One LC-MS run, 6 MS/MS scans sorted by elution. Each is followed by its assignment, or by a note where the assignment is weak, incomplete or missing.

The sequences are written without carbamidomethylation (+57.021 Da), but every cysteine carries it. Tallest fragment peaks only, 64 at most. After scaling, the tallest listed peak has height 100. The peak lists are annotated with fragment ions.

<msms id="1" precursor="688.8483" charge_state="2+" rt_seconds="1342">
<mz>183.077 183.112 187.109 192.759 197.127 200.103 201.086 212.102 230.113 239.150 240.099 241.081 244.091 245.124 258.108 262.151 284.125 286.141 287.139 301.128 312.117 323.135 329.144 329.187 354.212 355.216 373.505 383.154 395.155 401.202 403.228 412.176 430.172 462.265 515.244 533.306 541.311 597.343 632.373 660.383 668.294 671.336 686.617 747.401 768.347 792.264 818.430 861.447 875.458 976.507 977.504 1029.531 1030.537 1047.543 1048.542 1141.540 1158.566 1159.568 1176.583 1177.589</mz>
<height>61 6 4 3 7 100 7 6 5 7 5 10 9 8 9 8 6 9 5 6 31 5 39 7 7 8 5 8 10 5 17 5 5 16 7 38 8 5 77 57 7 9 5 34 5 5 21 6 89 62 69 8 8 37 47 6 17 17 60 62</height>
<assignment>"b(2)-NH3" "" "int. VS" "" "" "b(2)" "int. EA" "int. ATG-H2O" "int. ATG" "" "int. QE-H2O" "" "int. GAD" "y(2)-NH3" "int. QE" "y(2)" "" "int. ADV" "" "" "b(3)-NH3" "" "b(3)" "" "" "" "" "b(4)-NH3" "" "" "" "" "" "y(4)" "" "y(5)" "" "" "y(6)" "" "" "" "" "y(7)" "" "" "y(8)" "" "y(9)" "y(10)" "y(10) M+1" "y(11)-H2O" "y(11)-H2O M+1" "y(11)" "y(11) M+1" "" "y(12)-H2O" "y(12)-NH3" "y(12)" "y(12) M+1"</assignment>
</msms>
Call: AQEATGADVATVSR selected as M+1
Probability correct: 0.99
Protein match: Uncharacterized protein (LMXM_32_2800, E9B4C0); Protein positions: 53-66

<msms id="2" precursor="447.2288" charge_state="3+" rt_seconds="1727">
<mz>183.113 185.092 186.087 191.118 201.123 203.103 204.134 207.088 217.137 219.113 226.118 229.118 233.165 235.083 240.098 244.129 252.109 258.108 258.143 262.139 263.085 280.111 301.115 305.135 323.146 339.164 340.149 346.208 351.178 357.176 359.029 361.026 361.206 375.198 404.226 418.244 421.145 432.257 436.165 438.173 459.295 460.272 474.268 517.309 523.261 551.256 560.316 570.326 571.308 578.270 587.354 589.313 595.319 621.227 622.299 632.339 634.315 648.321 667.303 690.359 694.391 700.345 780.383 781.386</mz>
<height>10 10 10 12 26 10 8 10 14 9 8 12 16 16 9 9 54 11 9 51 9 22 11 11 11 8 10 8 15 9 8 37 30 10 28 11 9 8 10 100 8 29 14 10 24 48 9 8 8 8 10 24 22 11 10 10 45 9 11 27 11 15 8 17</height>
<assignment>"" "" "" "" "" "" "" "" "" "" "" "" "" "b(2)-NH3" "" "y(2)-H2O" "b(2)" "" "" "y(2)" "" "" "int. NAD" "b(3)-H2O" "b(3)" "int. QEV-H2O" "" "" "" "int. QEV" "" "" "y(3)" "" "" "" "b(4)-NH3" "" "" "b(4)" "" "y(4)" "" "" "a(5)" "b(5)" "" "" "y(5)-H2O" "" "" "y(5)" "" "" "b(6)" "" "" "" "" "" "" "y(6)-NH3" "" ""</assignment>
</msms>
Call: HNADLAQEVVDK selected as M+1
Probability correct: 0.99
Protein match: Sperm-associated antigen 6 (LMXM_20_1400, E9AUS9); Protein positions: 155-166

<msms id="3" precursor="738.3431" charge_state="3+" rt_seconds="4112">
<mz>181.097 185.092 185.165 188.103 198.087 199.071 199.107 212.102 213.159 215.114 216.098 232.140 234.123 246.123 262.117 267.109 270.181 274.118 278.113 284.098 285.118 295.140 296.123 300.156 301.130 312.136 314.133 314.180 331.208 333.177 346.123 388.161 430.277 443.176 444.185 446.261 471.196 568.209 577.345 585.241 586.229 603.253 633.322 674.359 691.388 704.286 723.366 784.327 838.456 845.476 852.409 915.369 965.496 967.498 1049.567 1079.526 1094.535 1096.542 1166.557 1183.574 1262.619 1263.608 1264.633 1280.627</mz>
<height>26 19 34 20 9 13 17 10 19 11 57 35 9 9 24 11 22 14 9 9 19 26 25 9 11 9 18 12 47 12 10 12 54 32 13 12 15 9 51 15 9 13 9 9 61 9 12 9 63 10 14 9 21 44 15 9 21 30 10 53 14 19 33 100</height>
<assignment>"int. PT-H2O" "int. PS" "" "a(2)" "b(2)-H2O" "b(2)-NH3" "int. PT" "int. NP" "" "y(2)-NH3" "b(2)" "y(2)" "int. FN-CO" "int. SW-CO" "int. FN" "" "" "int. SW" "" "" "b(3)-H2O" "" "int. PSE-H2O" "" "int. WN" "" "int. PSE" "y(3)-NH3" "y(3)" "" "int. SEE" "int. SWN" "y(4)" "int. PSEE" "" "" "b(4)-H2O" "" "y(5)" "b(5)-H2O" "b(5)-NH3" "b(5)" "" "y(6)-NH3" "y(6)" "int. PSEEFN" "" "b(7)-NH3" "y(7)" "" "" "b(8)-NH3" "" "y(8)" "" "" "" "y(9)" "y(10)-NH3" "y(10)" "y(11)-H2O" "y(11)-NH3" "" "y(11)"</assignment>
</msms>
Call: NTSWNPTMPSEEFNFVVGR selected as M+1
Probability correct: 0.99

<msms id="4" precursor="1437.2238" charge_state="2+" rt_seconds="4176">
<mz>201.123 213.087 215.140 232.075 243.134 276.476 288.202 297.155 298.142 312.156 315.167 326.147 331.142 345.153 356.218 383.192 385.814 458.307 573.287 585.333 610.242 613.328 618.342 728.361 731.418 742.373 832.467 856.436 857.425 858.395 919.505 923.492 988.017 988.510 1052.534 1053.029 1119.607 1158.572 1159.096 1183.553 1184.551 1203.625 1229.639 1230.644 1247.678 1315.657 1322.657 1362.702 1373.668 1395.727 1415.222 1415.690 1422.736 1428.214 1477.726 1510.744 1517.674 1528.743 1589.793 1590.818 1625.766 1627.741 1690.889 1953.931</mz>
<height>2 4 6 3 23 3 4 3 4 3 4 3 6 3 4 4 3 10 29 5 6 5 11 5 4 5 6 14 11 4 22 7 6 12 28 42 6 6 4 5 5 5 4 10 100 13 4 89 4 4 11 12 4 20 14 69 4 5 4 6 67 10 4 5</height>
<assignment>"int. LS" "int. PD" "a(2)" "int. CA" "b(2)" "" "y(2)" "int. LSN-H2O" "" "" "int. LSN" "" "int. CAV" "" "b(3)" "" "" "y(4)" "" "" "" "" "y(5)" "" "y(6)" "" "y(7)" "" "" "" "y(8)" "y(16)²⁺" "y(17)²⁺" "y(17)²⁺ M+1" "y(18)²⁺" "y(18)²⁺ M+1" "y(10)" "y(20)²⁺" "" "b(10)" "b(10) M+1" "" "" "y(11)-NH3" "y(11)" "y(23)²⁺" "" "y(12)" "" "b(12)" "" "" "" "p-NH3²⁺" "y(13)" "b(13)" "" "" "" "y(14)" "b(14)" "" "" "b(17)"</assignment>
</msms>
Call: IELSNPDEERVIDDQTVSTICAVLR selected as M+1
Probability correct: 0.99
Protein match: Paraflagellar rod component (LMXM_36_4230, E9ATK7); Protein positions: 622-646

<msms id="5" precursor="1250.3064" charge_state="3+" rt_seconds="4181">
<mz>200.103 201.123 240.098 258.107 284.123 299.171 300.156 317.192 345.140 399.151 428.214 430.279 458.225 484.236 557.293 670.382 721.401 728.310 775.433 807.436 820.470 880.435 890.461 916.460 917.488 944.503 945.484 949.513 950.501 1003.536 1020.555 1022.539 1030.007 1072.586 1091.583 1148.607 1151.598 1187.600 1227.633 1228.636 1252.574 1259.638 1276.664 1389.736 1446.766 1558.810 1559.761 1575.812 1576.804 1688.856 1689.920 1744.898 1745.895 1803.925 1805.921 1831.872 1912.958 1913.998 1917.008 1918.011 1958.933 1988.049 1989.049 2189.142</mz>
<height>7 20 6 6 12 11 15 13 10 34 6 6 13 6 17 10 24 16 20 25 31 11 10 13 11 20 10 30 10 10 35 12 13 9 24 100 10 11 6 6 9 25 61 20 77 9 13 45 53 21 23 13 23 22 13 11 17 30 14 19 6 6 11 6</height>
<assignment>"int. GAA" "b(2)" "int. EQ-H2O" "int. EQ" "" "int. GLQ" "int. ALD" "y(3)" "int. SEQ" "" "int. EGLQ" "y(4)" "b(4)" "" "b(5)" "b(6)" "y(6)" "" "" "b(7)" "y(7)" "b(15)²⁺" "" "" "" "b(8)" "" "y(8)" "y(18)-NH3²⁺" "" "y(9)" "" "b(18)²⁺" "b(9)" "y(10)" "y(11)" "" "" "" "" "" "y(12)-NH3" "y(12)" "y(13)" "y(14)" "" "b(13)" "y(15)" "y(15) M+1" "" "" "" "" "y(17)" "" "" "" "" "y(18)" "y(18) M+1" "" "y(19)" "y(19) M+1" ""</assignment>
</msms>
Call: LSEQVLHHKDEQDSLALDIEGLQGAAEVYQLAAR selected as M+2
Probability correct: 0.99
Protein match: Uncharacterized protein (LMXM_32_2440, E9B483); Protein positions: 124-157

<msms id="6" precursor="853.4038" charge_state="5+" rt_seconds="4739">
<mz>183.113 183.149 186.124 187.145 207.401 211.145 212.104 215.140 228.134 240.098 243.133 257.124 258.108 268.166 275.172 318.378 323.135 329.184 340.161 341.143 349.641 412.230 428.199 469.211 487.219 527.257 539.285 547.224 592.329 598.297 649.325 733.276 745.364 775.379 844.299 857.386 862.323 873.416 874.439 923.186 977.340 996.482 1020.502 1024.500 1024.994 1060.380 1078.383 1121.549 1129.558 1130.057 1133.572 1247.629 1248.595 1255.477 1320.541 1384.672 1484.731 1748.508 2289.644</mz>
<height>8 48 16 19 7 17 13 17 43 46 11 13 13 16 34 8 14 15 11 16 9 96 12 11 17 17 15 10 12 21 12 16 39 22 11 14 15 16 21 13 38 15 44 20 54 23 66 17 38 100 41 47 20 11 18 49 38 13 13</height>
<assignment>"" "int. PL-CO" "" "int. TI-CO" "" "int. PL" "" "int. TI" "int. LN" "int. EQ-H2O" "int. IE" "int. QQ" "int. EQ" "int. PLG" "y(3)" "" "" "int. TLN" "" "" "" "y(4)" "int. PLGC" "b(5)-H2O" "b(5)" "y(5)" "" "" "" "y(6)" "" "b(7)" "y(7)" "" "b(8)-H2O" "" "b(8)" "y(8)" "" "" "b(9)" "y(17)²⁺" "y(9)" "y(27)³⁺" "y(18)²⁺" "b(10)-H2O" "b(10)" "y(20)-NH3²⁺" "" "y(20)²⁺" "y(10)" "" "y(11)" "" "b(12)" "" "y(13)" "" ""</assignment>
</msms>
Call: GADDKMDEDTIEQQTLNVPLGCTFVVHN(deam)LFQFADHGAK selected as M+1
Probability correct: 0.70
Next best: GADDKMDEDTIEQQTLN(deam)VPLGCTFVVHNLFQFADHGAK selected as M+1 (0.05); GADDKMDEDTIEQQTLNVPLGCTFVVHNLFQFADHGAK selected as M+2 (0.05)
A deamidated peptide is hard to tell from a heavier isotope of the unmodified one.
Protein match: C2 domain-containing protein (LMXM_14_1440, E9APZ2); Protein positions: 230-267

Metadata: This one is from Leishmania mexicana MHOM/GT/2001/U1103. The sample: strain: MHOM/GT/2001/U1103 Cas9 T7; material: flagellar skeletons (axonemes) of promastigotes; genotype: parental (Cas9 T7); extract: detergent- and salt-insoluble flagellar skeleton fraction. Proteolysis was carried out with trypsin. Measured on Q Exactive (HCD).